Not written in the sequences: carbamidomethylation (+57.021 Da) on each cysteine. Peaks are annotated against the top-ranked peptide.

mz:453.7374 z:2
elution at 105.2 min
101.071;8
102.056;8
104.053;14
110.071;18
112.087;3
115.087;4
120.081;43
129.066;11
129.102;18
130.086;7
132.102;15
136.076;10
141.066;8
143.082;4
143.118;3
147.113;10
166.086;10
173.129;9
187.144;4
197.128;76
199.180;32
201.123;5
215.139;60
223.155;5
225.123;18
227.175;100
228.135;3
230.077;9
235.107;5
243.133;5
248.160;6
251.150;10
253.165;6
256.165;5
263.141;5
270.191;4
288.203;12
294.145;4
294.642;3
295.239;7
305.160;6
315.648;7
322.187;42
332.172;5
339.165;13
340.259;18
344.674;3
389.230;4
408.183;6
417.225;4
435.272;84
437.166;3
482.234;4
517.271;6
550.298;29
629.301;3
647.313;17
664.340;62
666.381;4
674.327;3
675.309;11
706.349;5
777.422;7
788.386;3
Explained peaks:
166.086	y1+
322.187	y2+
435.272	y3+
550.298	y4+
664.340	y5+
777.422	y6+
243.133	b2+
305.160	y2-NH3+
647.313	y5-NH3+
225.123	b2-H2O+
339.165	b3-H2O+
102.056	a1+
215.139	a2+
228.135	LN internal
230.077	ND internal
270.191	IR internal
112.087	Imm-R-NH3
120.081	Imm-F
Candidate: ELNDIRF, 0.99
Elemental formula: C40H63N11O13 | Monoisotopic mass: 905.4607 Da | Precursor mass error: -0.5 ppm | Backbone bonds with an ion: 6 of 6 | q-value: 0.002 | Peptide ends: one end was not made by the enzyme | Order not shown by the fragments: none

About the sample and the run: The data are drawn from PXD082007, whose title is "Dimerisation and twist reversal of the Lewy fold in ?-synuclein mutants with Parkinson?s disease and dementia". The sample was sourced from Homo sapiens. Recorded for this sample: material: brain; extract: sarkosyl-insoluble fraction; method: label-free LC-MS/MS, Q Exactive Plus. The sample was digested using trypsin. The data were collected using HCD fragmentation.